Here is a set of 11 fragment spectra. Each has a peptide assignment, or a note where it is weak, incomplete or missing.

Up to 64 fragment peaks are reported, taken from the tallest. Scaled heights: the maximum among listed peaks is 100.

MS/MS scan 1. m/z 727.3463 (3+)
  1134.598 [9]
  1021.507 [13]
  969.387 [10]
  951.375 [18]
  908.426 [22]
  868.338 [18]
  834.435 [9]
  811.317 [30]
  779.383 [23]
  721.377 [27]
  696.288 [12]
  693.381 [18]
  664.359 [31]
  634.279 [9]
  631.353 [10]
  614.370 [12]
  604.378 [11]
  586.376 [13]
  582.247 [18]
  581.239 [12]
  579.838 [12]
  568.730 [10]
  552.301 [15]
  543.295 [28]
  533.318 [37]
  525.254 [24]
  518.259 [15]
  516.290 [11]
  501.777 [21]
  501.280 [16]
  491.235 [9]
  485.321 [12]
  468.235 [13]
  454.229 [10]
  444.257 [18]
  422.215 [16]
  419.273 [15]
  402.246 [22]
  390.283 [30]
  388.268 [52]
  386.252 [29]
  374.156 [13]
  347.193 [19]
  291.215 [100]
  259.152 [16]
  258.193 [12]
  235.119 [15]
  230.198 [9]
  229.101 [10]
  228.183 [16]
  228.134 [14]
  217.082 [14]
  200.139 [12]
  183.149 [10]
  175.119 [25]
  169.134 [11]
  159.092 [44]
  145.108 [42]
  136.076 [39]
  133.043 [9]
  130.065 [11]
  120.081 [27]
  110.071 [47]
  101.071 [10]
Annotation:
581.239,y5
468.235,b3 +[+144.1021]-GHE
525.254,b4 +G
721.377,b6 +PV
454.229,b7++ +W
518.259,b8++ +Q
1134.598,b9 +V
693.381,a6
101.071,Q immonium
110.071,H immonium
136.076,Y immonium
159.092,W immonium
145.108,tag ion
Shortlist: {"[+144.1021]-GHEGPVWQVAWAHPMYGN": 0.50, "other": 0.50}
Neutral mass: 2179.017 Da

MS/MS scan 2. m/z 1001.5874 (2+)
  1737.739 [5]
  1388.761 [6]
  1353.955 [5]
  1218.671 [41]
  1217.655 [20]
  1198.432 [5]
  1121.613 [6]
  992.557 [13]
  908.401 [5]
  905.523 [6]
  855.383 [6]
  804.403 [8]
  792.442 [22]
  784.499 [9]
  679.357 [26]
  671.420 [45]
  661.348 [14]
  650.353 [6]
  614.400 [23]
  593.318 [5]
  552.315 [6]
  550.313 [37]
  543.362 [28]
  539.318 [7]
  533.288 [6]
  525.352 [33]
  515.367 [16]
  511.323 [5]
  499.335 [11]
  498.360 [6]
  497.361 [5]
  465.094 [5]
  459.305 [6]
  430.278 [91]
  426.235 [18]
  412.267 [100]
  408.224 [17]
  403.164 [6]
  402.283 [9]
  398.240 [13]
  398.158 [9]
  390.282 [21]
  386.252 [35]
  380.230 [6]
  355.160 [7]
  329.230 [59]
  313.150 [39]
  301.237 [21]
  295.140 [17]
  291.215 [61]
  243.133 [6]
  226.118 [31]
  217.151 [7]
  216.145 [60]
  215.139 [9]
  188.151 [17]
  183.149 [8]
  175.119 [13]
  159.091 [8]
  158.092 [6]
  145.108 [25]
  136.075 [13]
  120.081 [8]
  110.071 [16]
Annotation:
291.215,y1 +K[+144.1021]
390.282,y2 +V
550.313,y3 +C[+57.0215]
679.357,y4 +E
792.442,y5 +I
905.523,y6 +I
992.557,y7 +S
1217.655,y9 +PQ
216.145,b1 +[+144.1021]-A
329.230,b2 +I
430.278,b3 +T
543.362,b4 +I
614.400,b5 +A
671.420,b6 +G
784.499,b7 +I
533.288,y3-NH3
661.348,y4-H2O
412.267,b3-H2O
525.352,b4-H2O
188.151,a1
301.237,a2
402.283,a3
515.367,a4
215.139,IT internal
226.118,PQ internal
243.133,IE internal
295.140,PQS-H2O internal
313.150,PQS internal
403.164,IEC[+57.0215] internal
426.235,IPQS internal
539.318,PQSII internal
145.108,tag ion
217.151,b1 M+1
Shortlist: {"[+144.1021]-AITIAGIPQSIIEC[+57.0215]VK[+144.1021] as its M+1 isotope": 0.90, "[+144.1021]-AITIAGIPQ[+0.9840]SIIEC[+57.0215]VK[+144.1021]": 0.05}
Chemical formula: C84[13C]6H157N21[15N]2O25S | Calculated mass: 2000.1584 Da | Cleavages seen: 14 of 15 | Neutral mass: 2001.160 Da (M+1 peak) | Residues whose order the peaks leave open: P8-Q9

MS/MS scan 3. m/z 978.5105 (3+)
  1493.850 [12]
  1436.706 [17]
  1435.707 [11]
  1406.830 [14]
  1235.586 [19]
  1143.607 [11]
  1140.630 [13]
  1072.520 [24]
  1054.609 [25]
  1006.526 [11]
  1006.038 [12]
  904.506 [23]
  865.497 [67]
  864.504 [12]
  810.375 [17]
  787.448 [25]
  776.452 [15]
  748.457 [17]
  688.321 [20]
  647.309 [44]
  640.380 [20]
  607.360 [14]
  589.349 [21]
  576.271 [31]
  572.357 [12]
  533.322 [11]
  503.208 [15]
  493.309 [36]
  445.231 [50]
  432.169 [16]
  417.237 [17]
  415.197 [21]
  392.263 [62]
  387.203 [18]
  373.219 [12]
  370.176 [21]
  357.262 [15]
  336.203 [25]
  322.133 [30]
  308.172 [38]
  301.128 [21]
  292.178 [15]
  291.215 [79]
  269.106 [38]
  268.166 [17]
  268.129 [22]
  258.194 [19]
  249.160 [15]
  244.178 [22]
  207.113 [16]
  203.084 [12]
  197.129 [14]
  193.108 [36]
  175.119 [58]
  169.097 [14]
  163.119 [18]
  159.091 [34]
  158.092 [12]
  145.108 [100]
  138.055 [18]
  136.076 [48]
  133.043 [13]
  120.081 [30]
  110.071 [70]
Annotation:
291.215,y1 +K[+144.1021]
392.263,y2 +T
493.309,y3 +T
640.380,y4 +F
787.448,y5 +F
1054.609,y8 +PAV
1406.830,y11 +PVR
1493.850,y12 +S
904.506,y15++ +GAW
1143.607,y19++
308.172,b1 +[+144.1021]-Y
445.231,b2 +H
576.271,b3 +M
647.309,b4 +A
810.375,b5 +Y
417.237,a2
169.097,PA internal
197.129,PV internal
203.084,MA internal
268.166,PAV internal
269.106,HM internal
503.208,HMAY internal
110.071,H immonium
120.081,F immonium
136.076,Y immonium
159.091,W immonium
145.108,tag ion
Shortlist: {"[+144.1021]-YHMAYLSDGAWSPVRPAVFFTTK[+144.1021] as its M+1 isotope": 0.99}
Chemical formula: C133[13C]6H202N32[15N]2O34S | Calculated mass: 2931.4985 Da | Cleavages seen: 14 of 22 | Neutral mass: 2932.510 Da (M+1 peak) | Residues whose order the peaks leave open: L6-D8, G9-W11, P13-R15, P16-V18

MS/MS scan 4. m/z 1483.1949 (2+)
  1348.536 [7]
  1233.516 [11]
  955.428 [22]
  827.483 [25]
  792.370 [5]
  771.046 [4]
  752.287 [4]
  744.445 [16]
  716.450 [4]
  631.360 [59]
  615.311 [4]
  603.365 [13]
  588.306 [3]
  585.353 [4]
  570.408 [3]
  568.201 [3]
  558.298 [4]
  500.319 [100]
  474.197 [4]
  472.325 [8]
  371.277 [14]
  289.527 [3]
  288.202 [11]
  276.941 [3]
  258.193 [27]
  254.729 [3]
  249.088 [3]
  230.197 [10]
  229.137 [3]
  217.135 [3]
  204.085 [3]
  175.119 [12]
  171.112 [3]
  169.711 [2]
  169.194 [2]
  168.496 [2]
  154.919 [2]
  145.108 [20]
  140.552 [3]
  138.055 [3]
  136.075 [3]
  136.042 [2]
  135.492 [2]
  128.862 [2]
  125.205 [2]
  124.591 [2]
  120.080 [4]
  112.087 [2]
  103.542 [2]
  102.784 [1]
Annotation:
175.119,y1 +R
288.202,y2 +L
792.370,y6
955.428,y7 +Y
1233.516,y9 +YD
1348.536,y10 +D
258.193,b1 +[+144.1021]-I
371.277,b2 +I
500.319,b3 +E
631.360,b4 +M
744.445,b5 +I
615.311,y5-NH3
827.483,b6-H2O
230.197,a1
472.325,a3
603.365,a4
716.450,a5
171.112,IG internal
474.197,PFND internal
752.287,PFNDYD internal
112.087,R-NH3 immonium
120.080,F immonium
136.075,Y immonium
145.108,tag ion
Shortlist: {"[+144.1021]-IIEMITIGDQPFNDYDYC[+57.0215]NTELR as its M+1 isotope": 0.80, "[+144.1021]-IIEMITIGDQPFN[+0.9840]DYDYC[+57.0215]NTELR": 0.15}
Neutral mass: 2964.375 Da (M+1 peak)

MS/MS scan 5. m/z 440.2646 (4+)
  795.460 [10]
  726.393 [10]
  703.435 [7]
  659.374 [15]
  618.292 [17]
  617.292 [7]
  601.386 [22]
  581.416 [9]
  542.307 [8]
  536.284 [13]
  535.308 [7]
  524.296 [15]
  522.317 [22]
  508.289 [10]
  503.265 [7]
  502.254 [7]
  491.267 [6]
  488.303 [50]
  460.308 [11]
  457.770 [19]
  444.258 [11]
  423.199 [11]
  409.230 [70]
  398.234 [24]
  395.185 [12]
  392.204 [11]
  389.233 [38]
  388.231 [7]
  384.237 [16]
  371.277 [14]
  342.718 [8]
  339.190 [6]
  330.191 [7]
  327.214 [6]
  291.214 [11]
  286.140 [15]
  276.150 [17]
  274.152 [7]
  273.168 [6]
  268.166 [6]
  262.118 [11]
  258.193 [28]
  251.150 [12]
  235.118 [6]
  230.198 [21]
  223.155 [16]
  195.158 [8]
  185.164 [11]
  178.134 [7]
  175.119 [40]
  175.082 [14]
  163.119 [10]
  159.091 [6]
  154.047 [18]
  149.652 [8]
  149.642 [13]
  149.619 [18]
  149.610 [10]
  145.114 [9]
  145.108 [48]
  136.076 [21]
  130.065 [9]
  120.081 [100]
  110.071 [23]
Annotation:
175.119,y1 +R
409.230,y3 +PH
522.317,y4 +I
659.374,y5 +H
330.191,y5++
276.150,b1 +[+144.1021]-M
389.233,b2 +L
488.303,b3 +V
601.386,b4 +L
392.204,y3-NH3
460.308,a3
286.140,LGD internal
423.199,GDLH internal
110.071,H immonium
145.108,tag ion
Shortlist: {"[+144.1021]-MLVLVLGDLHIPHR as its M+1 isotope": 0.99}
Chemical formula: C78[13C]3H137N22[15N]O18S | Calculated mass: 1756.0304 Da | Cleavages seen: 8 of 13 | Neutral mass: 1757.029 Da (M+1 peak) | Residues whose order the peaks leave open: V5-L9, P12-H13

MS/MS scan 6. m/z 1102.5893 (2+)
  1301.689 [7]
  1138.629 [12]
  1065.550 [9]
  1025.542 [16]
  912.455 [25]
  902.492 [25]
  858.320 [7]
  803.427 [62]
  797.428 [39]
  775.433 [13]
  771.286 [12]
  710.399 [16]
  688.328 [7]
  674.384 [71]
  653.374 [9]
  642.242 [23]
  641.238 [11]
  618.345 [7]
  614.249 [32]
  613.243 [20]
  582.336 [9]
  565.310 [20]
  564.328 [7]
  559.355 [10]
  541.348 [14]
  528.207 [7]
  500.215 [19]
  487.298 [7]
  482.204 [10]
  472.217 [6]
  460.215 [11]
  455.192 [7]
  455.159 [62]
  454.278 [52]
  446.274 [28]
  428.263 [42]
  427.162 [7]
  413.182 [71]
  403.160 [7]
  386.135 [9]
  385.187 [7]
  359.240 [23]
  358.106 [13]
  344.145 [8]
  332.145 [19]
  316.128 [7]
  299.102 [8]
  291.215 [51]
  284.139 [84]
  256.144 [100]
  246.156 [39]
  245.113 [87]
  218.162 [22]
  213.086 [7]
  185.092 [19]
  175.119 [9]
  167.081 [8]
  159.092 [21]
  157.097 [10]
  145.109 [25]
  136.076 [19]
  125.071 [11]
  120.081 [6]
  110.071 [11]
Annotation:
291.215,y1 +K[+144.1021]
454.278,y2 +Y
582.336,y3 +Q
653.374,y4 +A
710.399,y5 +G
797.428,y6 +S
912.455,y7 +D
1025.542,y8 +I
1138.629,y9 +L
1301.689,y10 +Y
246.156,b1 +[+144.1021]-T
359.240,b2 +L
446.274,b3 +S
559.355,b4 +L
674.384,b5 +D
803.427,b6 +E
902.492,b7 +V
1065.550,b8 +Y
564.328,y3-H2O
565.310,y3-NH3
428.263,b3-H2O
541.348,b4-H2O
218.162,a1
775.433,a6
344.145,DEV internal
136.076,Y immonium
145.109,tag ion
Shortlist: {"[+144.1021]-TLSLDEVYLIDSGAQYK[+144.1021] as its M+1 isotope": 0.99}
Chemical formula: C94[13C]6H159N21[15N]2O32 | Calculated mass: 2202.1664 Da | Cleavages seen: 16 of 16 | Neutral mass: 2203.164 Da (M+1 peak) | Residues whose order the peaks leave open: none

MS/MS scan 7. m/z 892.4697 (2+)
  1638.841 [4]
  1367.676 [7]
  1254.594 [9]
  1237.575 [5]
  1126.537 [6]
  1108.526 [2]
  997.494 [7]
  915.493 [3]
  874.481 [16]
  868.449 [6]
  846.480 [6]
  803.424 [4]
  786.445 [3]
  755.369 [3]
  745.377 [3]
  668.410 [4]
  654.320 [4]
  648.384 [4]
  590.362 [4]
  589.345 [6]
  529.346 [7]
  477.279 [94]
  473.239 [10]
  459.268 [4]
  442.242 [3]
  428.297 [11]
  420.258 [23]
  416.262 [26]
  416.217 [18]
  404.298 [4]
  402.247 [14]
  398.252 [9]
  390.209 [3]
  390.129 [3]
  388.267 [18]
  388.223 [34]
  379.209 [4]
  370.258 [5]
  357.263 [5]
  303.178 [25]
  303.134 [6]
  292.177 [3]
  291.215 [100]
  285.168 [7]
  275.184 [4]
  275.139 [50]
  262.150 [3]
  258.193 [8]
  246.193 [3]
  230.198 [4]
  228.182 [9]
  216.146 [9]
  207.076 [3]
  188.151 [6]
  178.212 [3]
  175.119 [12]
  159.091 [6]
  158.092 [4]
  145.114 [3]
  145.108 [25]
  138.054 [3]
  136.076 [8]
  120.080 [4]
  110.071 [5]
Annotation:
175.119,y1 +R
262.150,y2 +S
390.209,y3 +Q
654.320,y5 +TY
755.369,y6 +T
868.449,y7 +L
997.494,y8 +E
1126.537,y9 +E
1254.594,y10 +Q
1367.676,y11 +L
216.146,b1 +[+144.1021]-A
303.178,b2 +S
416.262,b3 +I
529.346,b4 +L
786.445,b6 +QE
915.493,b7 +E
158.092,y1-NH3
1108.526,y9-H2O
1237.575,y10-NH3
285.168,b2-H2O
398.252,b3-H2O
188.151,a1
275.184,a2
388.267,a3
136.076,Y immonium
145.108,tag ion
Shortlist: {"[+144.1021]-ASILQEELTTYQSR as its M+1 isotope": 0.99}
Chemical formula: C74[13C]3H127N20[15N]O27 | Calculated mass: 1781.9281 Da | Cleavages seen: 12 of 13 | Neutral mass: 1782.925 Da (M+1 peak) | Residues whose order the peaks leave open: T10-Y11

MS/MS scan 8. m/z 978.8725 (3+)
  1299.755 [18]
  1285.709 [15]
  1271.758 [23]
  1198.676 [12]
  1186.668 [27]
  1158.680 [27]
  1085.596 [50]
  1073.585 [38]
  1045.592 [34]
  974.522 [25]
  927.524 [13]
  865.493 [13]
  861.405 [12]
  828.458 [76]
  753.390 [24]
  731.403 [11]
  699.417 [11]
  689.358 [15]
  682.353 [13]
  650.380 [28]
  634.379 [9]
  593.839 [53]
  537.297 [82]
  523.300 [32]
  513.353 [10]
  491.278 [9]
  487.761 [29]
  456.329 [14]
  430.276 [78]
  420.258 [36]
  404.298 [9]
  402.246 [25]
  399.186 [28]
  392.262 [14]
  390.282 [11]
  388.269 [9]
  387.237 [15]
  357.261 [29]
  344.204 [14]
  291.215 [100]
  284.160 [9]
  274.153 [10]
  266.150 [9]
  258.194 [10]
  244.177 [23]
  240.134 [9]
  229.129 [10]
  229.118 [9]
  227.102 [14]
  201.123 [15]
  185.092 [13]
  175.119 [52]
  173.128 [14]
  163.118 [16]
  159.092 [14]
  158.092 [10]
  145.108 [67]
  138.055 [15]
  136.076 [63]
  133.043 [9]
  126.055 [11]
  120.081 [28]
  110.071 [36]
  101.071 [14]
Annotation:
175.119,y1 +R
430.276,y4 +LAA
731.403,y7 +SVD
828.458,y8 +P
927.524,y9 +V
1085.596,y11 +GT
1198.676,y12 +I
1285.709,y13 +S
634.379,b4
974.522,b7 +PEN
487.761,b7++
1073.585,b8 +V
537.297,b8++
1186.668,b9 +I
593.839,b9++
1299.755,b10 +I
650.380,b10++
158.092,y1-NH3
229.129,y2-NH3
1045.592,a8
1158.680,a9
1271.758,a10
173.128,SI-CO internal
185.092,PS internal
201.123,SI internal
227.102,PE internal
229.118,DL internal
266.150,VPS-H2O internal
284.160,VPS internal
399.186,PSVD internal
101.071,Q immonium
136.076,Y immonium
145.108,tag ion
Shortlist: {"[+144.1021]-YGIRPENVIIYGQSIGTVPSVDLAAR as its M+2 isotope": 0.98}
Chemical formula: C129[13C]3H214N35[15N]O39 | Calculated mass: 2931.5940 Da | Cleavages seen: 13 of 25 | Neutral mass: 2933.596 Da (M+2 peak) | Residues whose order the peaks leave open: Y1-R4, P5-N7, Y11-Q13, G16-T17, S20-D22, L23-A25

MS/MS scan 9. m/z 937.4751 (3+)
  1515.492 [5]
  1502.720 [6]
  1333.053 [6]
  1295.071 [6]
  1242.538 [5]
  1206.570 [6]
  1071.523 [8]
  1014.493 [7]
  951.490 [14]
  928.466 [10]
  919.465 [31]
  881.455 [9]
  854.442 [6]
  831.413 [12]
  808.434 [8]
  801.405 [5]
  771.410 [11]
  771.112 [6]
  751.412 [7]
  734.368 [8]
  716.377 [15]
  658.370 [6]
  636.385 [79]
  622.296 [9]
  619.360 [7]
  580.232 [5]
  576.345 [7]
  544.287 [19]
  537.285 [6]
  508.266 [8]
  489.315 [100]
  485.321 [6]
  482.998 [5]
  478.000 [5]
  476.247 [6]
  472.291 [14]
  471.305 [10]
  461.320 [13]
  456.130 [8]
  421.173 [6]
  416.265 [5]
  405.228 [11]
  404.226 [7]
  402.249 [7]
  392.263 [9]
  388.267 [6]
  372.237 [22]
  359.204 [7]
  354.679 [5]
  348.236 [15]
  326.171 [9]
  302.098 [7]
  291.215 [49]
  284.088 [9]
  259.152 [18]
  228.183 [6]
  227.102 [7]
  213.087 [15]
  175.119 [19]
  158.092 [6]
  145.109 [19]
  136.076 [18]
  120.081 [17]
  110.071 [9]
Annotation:
291.215,y1 +K[+144.1021]
348.236,y2 +G
461.320,y3 +L
576.345,y4 +D
854.442,y6 +YD
951.490,y7 +P
476.247,y7++
259.152,b1 +[+144.1021]-N
372.237,b2 +I
544.287,b4 +GD
771.410,b6 +IN
1014.493,b8 +QD
1071.523,b9 +G
881.455,b7-H2O
326.171,PDI internal
136.076,Y immonium
145.109,tag ion
Shortlist: {"[+144.1021]-NIGDINQDGYPDIAVGAPYDDLGK[+144.1021] as its M+2 isotope": 0.99}
Chemical formula: C118[13C]6H190N30[15N]2O42 | Calculated mass: 2807.3857 Da | Cleavages seen: 12 of 23 | Neutral mass: 2809.403 Da (M+2 peak) | Residues whose order the peaks leave open: G3-D4, I5-N6, Q7-D8, Y10-A17, Y19-D20

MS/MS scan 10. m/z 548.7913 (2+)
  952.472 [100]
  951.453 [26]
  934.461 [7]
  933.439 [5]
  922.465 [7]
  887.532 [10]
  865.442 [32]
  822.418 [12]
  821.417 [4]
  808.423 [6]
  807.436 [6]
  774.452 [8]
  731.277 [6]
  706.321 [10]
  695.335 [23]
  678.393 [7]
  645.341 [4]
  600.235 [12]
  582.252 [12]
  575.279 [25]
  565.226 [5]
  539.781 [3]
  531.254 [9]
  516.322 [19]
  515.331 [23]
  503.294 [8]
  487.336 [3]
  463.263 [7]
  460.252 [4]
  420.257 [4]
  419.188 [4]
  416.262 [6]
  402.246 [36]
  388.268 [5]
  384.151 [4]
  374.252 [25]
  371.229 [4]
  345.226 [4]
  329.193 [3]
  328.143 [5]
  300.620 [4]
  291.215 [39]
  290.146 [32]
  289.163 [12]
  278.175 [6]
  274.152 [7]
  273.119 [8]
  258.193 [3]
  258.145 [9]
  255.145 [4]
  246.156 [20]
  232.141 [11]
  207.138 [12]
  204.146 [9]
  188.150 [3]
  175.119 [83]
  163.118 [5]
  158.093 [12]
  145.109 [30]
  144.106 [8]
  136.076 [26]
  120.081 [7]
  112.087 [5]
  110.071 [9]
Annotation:
175.119,y1 +R
290.146,y2 +D
419.188,y3 +E
582.252,y4 +Y
695.335,y5 +L
808.423,y6 +I
865.442,y7 +G
232.141,b1 +[+144.1021]-S
289.163,b2 +G
402.246,b3 +I
515.331,b4 +L
678.393,b5 +Y
807.436,b6 +E
922.465,b7 +D
158.093,y1-NH3
273.119,y2-NH3
565.226,y4-NH3
204.146,a1
374.252,a3
487.336,a4
539.781,prec-H2O++
112.087,R-NH3 immonium
136.076,Y immonium
145.109,tag ion
Shortlist: {"[+144.1021]-SGILYEDR": 0.99}
Chemical formula: C45[13C]3H77N12[15N]O16 | Calculated mass: 1095.5682 Da | Cleavages seen: 7 of 7 | Neutral mass: 1095.568 Da | Residues whose order the peaks leave open: none

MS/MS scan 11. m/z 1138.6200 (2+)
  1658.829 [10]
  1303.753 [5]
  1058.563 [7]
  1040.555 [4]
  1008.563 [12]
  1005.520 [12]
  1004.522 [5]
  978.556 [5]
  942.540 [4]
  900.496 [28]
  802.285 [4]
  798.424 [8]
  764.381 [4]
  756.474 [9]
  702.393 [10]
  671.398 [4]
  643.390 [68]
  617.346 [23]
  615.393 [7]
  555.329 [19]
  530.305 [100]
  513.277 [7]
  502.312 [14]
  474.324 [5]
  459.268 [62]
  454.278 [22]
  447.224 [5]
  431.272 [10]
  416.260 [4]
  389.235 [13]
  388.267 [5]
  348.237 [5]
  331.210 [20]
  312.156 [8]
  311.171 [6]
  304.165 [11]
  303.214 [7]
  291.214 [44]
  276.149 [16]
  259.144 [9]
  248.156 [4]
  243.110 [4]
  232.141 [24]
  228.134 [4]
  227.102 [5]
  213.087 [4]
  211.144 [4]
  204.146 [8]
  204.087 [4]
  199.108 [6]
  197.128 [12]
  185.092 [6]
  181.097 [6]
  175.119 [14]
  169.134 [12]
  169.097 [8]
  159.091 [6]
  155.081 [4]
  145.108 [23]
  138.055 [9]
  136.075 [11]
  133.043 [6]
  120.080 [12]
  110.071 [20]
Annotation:
291.214,y1 +K[+144.1021]
454.278,y2 +Y
555.329,y3 +T
702.393,y4 +F
900.496,y6 +PT
1058.563,y8 +GT
232.141,b1 +[+144.1021]-S
331.210,b2 +V
459.268,b3 +Q
530.305,b4 +A
643.390,b5 +L
756.474,b6 +I
942.540,b8 +AD
1040.555,y8-H2O
513.277,b4-NH3
204.146,a1
303.214,a2
431.272,a3
502.312,a4
615.393,a5
181.097,TP-H2O internal
199.108,TP internal
228.134,VQ internal
447.224,IADF internal
120.080,F immonium
136.075,Y immonium
145.108,tag ion
Shortlist: {"[+144.1021]-SVQALIADFQGTPTFTYK[+144.1021] as its M+1 isotope": 0.99}
Chemical formula: C100[13C]6H163N23[15N]2O30 | Calculated mass: 2274.2140 Da | Cleavages seen: 13 of 17 | Neutral mass: 2275.225 Da (M+1 peak) | Residues whose order the peaks leave open: A7-D8, F9-Q10, G11-T12, P13-T14

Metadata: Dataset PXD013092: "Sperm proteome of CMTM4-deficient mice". The sample was taken from Mus musculus. The digestion used trypsin. Recorded on Q Exactive.